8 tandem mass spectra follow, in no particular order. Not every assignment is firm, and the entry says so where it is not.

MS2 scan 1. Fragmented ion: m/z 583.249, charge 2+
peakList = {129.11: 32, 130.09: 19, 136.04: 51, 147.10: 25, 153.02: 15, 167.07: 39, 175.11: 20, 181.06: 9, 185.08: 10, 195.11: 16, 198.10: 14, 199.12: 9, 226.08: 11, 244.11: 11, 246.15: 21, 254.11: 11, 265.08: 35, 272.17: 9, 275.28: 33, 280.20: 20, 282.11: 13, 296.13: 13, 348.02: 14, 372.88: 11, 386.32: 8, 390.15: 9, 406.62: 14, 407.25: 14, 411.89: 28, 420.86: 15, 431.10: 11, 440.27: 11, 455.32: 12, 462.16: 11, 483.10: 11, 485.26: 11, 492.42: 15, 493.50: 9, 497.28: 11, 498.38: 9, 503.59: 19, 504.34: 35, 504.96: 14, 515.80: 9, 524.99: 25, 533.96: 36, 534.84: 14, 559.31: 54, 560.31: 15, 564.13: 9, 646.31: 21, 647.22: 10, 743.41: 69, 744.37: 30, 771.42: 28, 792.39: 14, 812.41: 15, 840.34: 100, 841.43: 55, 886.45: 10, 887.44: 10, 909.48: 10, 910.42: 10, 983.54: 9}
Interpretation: ASPS[Phospho]PSPSEAR (98%)
Modified residues: phosphorylation on S4
Calculated mass: 1164.4812 Da
Neutral mass: 1164.483 Da
Explained peaks:
- 175.11: y1
- 246.15: y2
- 280.20: y5^2+
- 462.16: y4
- 504.34: y9^2+
- 533.96: parent-H3PO4^2+
- 559.31: y5
- 560.31: y5 isotope
- 646.31: y6
- 647.22: y6 isotope
- 743.41: y7
- 744.37: y7 isotope
- 812.41: y8-H3PO4
- 909.48: y9-H3PO4
- 910.42: y8

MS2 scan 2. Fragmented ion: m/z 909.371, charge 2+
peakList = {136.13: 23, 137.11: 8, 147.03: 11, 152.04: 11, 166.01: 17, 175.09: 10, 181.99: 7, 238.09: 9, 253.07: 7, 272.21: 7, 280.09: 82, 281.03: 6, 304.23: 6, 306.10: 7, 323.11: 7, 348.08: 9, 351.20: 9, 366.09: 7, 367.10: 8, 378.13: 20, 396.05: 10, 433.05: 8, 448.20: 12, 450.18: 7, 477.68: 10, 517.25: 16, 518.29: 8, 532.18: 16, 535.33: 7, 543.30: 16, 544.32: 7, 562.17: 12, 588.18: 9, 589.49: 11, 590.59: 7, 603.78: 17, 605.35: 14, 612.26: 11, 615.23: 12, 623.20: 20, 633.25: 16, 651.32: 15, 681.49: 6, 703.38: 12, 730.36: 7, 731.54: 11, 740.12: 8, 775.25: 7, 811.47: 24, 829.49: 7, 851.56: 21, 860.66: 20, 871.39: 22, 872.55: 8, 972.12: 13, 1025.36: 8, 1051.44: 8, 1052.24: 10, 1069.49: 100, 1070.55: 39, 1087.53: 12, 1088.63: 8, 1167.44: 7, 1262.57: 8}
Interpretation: EEGPTHPTPAADS[Phospho]GSER (65%) or EEGPTHPT[Phospho]PAADSGSER (20%) or EEGPTHPTPAADSGS[Phospho]ER (15%)
Neutral mass: 1816.727 Da
Explained peaks, assuming the first:
- 175.09: y1
- 304.23: y2
- 448.20: y4
- 517.25: y5-H3PO4
- 535.33: y11-H3PO4^2+
- 603.78: y12-H3PO4^2+
- 615.23: y5
- 623.20: a6
- 633.25: b6-H2O
- 651.32: b6
- 703.38: y7-H3PO4 or y13^2+
- 731.54: y15-H3PO4^2+
- 860.66: parent-H3PO4^2+
- 871.39: y9-H3PO4
- 872.55: y9-H3PO4 isotope
- 1069.49: y11-H3PO4
- 1167.44: y11

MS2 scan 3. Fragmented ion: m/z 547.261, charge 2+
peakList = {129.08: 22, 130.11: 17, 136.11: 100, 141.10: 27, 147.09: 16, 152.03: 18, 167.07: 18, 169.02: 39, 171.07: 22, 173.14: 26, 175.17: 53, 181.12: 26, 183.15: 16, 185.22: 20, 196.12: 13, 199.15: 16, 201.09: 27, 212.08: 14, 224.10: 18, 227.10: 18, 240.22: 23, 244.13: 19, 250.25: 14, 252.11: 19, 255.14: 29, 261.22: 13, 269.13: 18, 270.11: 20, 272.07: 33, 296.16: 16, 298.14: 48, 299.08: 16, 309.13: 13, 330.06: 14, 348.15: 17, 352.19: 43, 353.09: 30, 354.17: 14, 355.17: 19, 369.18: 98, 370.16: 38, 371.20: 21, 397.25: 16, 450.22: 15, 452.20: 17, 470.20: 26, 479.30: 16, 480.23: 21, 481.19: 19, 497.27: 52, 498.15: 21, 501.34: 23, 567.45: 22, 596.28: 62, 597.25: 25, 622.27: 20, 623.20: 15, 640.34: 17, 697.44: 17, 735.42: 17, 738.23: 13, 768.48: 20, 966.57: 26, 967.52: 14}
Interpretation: EAS[Phospho]EVKPPR isolated at M+1 (99%)
Modified residues: phosphorylation on S3
Calculated mass: 1091.5012 Da
Neutral mass: 1092.507 Da (M+1 peak)
Explained peaks:
- 173.14: a2
- 175.17: y1
- 183.15: b2-H2O
- 201.09: b2
- 255.14: y2-NH3
- 270.11: b3-H3PO4
- 272.07: y2
- 352.19: y3-NH3
- 369.18: y3
- 497.27: y4
- 596.28: y5
- 597.25: y5 isotope

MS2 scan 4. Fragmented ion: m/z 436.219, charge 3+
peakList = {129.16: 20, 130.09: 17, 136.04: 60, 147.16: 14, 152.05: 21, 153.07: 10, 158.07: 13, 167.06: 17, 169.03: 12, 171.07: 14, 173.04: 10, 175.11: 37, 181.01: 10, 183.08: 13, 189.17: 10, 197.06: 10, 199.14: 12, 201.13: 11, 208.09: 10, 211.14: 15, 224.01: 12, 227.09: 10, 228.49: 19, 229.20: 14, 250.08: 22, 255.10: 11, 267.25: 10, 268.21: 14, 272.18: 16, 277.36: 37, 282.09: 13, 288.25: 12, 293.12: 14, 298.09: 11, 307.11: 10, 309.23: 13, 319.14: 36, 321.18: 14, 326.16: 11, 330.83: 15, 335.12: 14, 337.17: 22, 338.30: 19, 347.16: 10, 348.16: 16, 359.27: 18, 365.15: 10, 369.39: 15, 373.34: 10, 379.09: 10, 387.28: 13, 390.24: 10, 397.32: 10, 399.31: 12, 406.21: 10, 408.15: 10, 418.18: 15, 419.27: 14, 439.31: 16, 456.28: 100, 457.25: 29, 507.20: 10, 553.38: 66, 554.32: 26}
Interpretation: TSS[Phospho]PTSLPPLAR (55%) or TSSPTS[Phospho]LPPLAR (20%) or TSSPT[Phospho]SLPPLAR (10%) or TS[Phospho]SPTSLPPLAR (5%)
Neutral mass: 1305.635 Da
Explained peaks, assuming the first:
- 171.07: b2-H2O
- 175.11: y1
- 189.17: b2
- 277.36: y5^2+
- 321.18: b6^2+
- 359.27: y3
- 439.31: y4-NH3
- 456.28: y4
- 457.25: y4 isotope
- 553.38: y5
- 554.32: y5 isotope

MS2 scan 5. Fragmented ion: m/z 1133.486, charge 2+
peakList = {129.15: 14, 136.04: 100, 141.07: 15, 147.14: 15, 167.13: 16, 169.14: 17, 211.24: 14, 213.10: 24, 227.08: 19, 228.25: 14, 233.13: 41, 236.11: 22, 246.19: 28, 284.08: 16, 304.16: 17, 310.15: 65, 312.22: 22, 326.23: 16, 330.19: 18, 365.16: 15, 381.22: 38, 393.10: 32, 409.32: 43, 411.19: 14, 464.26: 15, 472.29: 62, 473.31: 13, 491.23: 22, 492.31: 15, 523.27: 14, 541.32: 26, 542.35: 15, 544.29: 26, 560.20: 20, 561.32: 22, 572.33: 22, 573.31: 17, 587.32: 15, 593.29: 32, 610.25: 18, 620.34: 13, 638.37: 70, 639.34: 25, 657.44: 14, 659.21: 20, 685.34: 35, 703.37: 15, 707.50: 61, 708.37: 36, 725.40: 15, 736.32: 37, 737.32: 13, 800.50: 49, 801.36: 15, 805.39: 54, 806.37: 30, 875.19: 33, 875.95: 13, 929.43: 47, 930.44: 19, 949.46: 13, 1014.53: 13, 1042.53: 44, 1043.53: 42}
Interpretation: unassigned
Neutral mass: 2264.957 Da

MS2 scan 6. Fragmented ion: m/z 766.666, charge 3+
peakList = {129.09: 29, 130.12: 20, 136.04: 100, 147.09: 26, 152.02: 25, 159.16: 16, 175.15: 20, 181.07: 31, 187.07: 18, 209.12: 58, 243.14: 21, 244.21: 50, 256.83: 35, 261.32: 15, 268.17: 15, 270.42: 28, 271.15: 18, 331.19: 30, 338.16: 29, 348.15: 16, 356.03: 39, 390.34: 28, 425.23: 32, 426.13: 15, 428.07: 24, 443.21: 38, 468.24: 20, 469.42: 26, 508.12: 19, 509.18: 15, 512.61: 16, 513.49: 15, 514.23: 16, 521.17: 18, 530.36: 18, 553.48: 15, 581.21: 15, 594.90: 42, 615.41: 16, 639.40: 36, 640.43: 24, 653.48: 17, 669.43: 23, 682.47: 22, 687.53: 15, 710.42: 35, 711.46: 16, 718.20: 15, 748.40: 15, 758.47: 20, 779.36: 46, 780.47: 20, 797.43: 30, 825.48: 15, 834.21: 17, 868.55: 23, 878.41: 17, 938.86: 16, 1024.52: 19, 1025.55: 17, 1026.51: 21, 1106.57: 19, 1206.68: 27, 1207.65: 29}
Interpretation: HAFSPVASVES[Phospho]AS[Phospho]GETLHSPK (95%)
Modified residues: phosphorylation on S11 and phosphorylation on S13
Calculated mass: 2296.9767 Da
Neutral mass: 2296.976 Da
Explained peaks:
- 129.09: y1-H2O
- 147.09: y1
- 181.07: a2
- 209.12: b2
- 244.21: y2
- 331.19: y3
- 338.16: b3-H2O
- 356.03: b7^2+ or b3
- 425.23: b4-H2O or y11^3+
- 443.21: b4
- 468.24: y4
- 469.42: y9-H3PO4^2+
- 581.21: y5 or y16-H2O^3+
- 639.40: b6
- 682.47: y6
- 710.42: b7
- 711.46: b7 isotope
- 779.36: b8-H2O
- 780.47: b8-H2O isotope
- 797.43: b8
- 868.55: y8
- 878.41: b9-H2O
- 1106.57: y10

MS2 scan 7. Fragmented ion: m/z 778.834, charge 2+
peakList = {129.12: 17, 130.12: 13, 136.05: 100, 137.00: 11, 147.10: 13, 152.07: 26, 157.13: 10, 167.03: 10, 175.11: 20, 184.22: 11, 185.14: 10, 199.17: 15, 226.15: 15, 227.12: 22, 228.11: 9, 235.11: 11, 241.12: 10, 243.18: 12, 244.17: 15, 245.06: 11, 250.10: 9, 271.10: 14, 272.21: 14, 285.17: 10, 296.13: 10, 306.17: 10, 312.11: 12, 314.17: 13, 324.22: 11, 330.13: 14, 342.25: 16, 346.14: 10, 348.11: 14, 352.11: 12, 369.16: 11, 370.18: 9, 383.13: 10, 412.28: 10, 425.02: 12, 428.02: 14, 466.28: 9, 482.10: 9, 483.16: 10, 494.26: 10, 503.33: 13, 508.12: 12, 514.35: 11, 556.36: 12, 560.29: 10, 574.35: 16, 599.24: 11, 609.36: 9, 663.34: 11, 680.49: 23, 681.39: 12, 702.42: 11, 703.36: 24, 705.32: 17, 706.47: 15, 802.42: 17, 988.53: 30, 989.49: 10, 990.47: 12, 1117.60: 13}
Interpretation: GSGS[Phospho]AEGEVEASQLR (70%) or GS[Phospho]GSAEGEVEASQLR (30%)
Neutral mass: 1555.653 Da
Explained peaks, assuming the first:
- 157.13: y1-H2O
- 175.11: y1
- 271.10: b4-H3PO4
- 369.16: b4
- 466.28: y8^2+
- 503.33: y4
- 556.36: y5-H2O
- 574.35: y5
- 703.36: y6
- 802.42: y7
- 988.53: y9
- 989.49: y9 isotope
- 1117.60: y10

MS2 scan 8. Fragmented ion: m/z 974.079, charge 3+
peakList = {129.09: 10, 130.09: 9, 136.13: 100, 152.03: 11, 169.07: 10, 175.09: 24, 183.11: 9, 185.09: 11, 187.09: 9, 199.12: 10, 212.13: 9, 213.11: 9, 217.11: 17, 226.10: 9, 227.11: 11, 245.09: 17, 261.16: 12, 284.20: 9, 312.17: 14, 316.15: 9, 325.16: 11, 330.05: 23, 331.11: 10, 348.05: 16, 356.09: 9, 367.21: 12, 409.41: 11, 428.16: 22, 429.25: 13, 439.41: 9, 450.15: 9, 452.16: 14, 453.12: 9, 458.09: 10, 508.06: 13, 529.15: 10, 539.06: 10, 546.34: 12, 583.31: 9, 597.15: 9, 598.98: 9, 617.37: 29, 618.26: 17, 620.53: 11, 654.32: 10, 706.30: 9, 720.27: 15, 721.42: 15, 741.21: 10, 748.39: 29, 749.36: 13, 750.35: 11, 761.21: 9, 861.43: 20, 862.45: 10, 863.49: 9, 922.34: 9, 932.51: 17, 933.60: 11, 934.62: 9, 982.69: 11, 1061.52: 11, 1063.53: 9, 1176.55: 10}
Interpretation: not identified
Neutral mass: 2919.215 Da

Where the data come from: Sample origin: Mus musculus. Which instrument? Orbitrap Fusion Lumos. Fragment tolerance: 0.5 m/z.